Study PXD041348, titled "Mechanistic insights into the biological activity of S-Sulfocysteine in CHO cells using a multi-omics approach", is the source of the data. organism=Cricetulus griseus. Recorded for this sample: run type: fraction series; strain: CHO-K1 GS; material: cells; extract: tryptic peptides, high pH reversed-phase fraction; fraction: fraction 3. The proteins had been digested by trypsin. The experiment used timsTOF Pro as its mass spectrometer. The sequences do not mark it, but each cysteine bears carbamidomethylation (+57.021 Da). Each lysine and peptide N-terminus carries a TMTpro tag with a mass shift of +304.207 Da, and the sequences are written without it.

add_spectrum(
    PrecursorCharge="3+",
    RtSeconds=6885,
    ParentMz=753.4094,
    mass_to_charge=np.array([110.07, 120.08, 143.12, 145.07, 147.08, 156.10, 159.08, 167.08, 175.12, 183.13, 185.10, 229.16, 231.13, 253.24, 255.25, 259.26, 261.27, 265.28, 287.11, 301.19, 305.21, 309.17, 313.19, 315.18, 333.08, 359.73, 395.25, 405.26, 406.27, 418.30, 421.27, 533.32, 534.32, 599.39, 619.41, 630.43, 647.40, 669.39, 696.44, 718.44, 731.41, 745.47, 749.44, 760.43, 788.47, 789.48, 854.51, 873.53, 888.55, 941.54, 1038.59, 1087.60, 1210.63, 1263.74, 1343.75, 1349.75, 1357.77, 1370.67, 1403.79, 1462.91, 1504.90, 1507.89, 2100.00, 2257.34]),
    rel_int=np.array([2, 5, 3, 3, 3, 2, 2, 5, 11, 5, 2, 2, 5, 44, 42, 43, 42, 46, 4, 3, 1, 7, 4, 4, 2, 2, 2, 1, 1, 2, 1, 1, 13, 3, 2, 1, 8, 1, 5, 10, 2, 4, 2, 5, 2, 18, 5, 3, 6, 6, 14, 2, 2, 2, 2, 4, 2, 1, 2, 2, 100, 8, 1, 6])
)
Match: TQLAAVCGDPSTGPPLLTR
Estimated confidence: near certain
PTMs: only the fixed ones | Calculated monoisotopic mass: 2257.2061 Da | Cleavages seen: 13 of 18 | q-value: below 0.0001 | Order not shown by the fragments: G8-D9, T12-G13, P15-T18
Marked peaks:
175.12 → y1
305.21 → cleaved tag
406.27 → b1
534.32 → b2
599.39 → y5
619.41 → a3
647.40 → b3
696.44 → y6
718.44 → b4
789.48 → b5
854.51 → y8
888.55 → b6
941.54 → y9
1038.59 → y10
1087.60 → b8-H2O
1210.63 → y12
1370.67 → y13